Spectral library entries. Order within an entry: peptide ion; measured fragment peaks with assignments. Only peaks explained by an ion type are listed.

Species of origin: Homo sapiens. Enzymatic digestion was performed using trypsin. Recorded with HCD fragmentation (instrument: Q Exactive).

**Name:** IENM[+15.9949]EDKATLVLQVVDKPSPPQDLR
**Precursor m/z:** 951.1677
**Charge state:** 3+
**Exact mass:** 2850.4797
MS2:
{175.119, 10} [y1] {215.139, 5} [a2] {226.119, 6} [int PQ] {242.150, 7} [int LQ] {243.134, 7} [b2] {244.128, 9} [int DK] {288.203, 41} [y2] {341.219, 5} [int VLQ]
{357.177, 3} [b3] {519.290, 16} [y9 2+] {572.274, 5} [b10-H2O 2+] {630.811, 9} [b11 2+] {687.353, 8} [b12 2+] {725.396, 13} [y6] {751.384, 6} [b13 2+] {812.428, 8} [y7]
{870.455, 12} [y23 3+] {909.478, 100} [y8] {913.470, 3} [y24 3+] {929.834, 30} [prec-CH4SO 3+] {945.497, 7} [prec-NH3 3+] {947.413, 4} [b8] {953.044, 5} [y17 2+] {988.562, 8} [y18 2+]
{1037.572, 17} [y9] {1052.615, 6} [y19 2+] {1110.128, 5} [y20 2+] {1152.599, 22} [y10] {1161.542, 9} [b10] {1196.617, 3} [b11-CH4SO] {1251.664, 17} [y11] {1260.616, 13} [b11]
{1282.654, 5} [b23 2+] {1350.747, 6} [y12] {1478.804, 6} [y13]
Conf.: secure

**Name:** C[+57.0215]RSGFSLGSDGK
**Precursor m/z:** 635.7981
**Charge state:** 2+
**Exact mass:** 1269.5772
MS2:
{120.081, 21} [immonium F] {129.102, 97} [y1-H2O] {130.086, 25} [y1-NH3] {147.113, 42} [y1] {186.123, 16} [y2-H2O] {204.134, 86} [y2] {319.161, 18} [y3] {445.203, 27} [y5-H2O]
{463.215, 25} [y5] {608.259, 14} [b5] {626.787, 36} [prec-H2O 2+] {695.293, 25} [b6] {780.379, 24} [a7] {808.374, 25} [b7] {865.398, 26} [b8] {952.424, 14} [b9]
{1067.455, 100} [b10] {1124.472, 22} [b11]
Conf.: secure

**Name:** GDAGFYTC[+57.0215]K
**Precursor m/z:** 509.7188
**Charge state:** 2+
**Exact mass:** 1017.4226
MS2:
{101.071, 15} [int AG-CO] {120.081, 70} [immonium F] {129.066, 8} [int AG] {129.102, 43} [y1-H2O] {130.086, 11} [y1-NH3] {133.043, 11} [immonium C(cam)] {136.076, 22} [immonium Y] {145.061, 21} [a2]
{147.113, 24} [y1] {159.076, 11} [int DA-CO] {173.056, 50} [b2] {177.102, 12} [int GF-CO] {187.071, 7} [int DA] {205.097, 5} [int GF] {216.098, 7} [a3] {226.082, 8} [b3-H2O]
{244.093, 21} [b3] {247.107, 6} [int YT-H2O] {262.086, 16} [int TC[+57.0215]] {265.118, 5} [int YT] {276.134, 8} [int AGF] {283.104, 20} [b4-H2O] {283.144, 9} [int FY-CO] {289.133, 11} [y2-H2O]
{290.117, 8} [y2-NH3] {301.114, 10} [b4] {307.143, 86} [y2] {311.139, 6} [int FY] {359.664, 5} [y5 2+] {368.161, 8} [int GFY] {390.180, 5} [y3-H2O] {407.138, 9} [int YTC[+57.0215]-H2O]
{408.191, 76} [y3] {425.150, 4} [int YTC[+57.0215]] {469.207, 6} [int GFYT] {553.243, 19} [y4-H2O] {571.254, 98} [y4] {718.321, 47} [y5] {757.330, 6} [y6-H2O] {775.343, 100} [y6]
{846.380, 33} [y7]
Conf.: secure

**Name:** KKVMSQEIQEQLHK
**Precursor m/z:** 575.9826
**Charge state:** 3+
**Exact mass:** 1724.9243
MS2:
{101.071, 31} [immonium Q] {101.107, 10} [a1] {102.055, 21} [immonium E] {104.053, 15} [immonium M] {110.071, 55} [immonium H] {129.102, 100} [b2 2+] {130.086, 20} [y1-NH3] {147.113, 32} [y1]
{203.121, 14} [int VM-CO] {216.097, 16} [int SQ] {231.116, 10} [int VM] {242.150, 16} [int IQ] {251.150, 12} [int LH] {257.197, 11} [b2] {258.108, 12} [int QE] {266.161, 27} [y2-H2O]
{284.172, 56} [y2] {345.140, 13} [int SQE] {382.706, 10} [y6-H2O 2+] {383.198, 12} [y6-NH3 2+] {397.255, 18} [y3] {407.709, 10} [b7-NH3 2+] {416.222, 24} [b7 2+] {448.252, 11} [y7 2+]
{487.306, 12} [b4] {525.314, 17} [y4] {601.309, 12} [b10 2+] {654.357, 56} [y5] {677.321, 12} [y11-NH3 2+] {702.399, 13} [b6] {735.371, 13} [y12 2+] {764.403, 27} [y6-H2O]
{765.389, 71} [y6-NH3] {782.414, 90} [y6] {790.913, 10} [y13-NH3 2+] {799.419, 20} [y13 2+] {814.413, 20} [b7-NH3] {831.438, 70} [b7] {895.499, 43} [y7] {944.522, 17} [b8]
{1024.542, 24} [y8] {1239.629, 14} [y10]
Conf.: secure

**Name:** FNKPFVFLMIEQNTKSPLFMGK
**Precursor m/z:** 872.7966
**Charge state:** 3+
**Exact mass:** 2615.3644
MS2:
{104.053, 5} [immonium M] {120.081, 48} [immonium F] {129.102, 100} [y1-H2O] {130.086, 4} [y1-NH3] {147.113, 6} [y1] {186.124, 5} [y2-H2O] {204.134, 22} [y2] {217.134, 10} [int PF-CO]
{234.124, 4} [a2] {243.145, 15} [int NK] {245.092, 8} [b2-NH3] {245.129, 23} [int PF] {261.160, 4} [int FL] {262.119, 18} [b2] {335.174, 22} [y3] {344.197, 23} [int PFV]
{358.212, 4} [int LMI] {372.203, 5} [b3-H2O] {373.186, 11} [b3-NH3] {390.213, 5} [b3] {392.199, 4} [int FLM] {482.243, 15} [y4] {491.265, 16} [int PFVF] {604.349, 19} [int PFVFL]
{692.379, 26} [y6] {733.398, 6} [b6] {735.389, 19} [int PFVFLM] {746.894, 4} [y13 2+] {779.411, 23} [y7] {785.756, 7} [y20 3+] {812.414, 5} [y14 2+] {868.956, 4} [y15 2+]
{869.458, 5} [y15 2+ isotope] {880.469, 5} [b7] {907.506, 10} [y8] {942.491, 12} [y16 2+] {992.026, 5} [y17 2+] {993.556, 6} [b8] {1008.553, 10} [y9] {1065.558, 5} [y18 2+]
{1105.081, 3} [y19-H2O 2+] {1105.577, 11} [y10-NH3] {1114.085, 35} [y19 2+] {1122.598, 13} [y10] {1124.595, 8} [b9] {1178.138, 3} [y20 2+] {1233.630, 7} [y11-NH3] {1250.655, 9} [y11]
{1361.688, 4} [y12-H2O] {1362.684, 4} [y12-H2O isotope] {1379.699, 20} [y12] {1492.782, 12} [y13] {1623.822, 12} [y14] {1736.908, 5} [y15]
Conf.: secure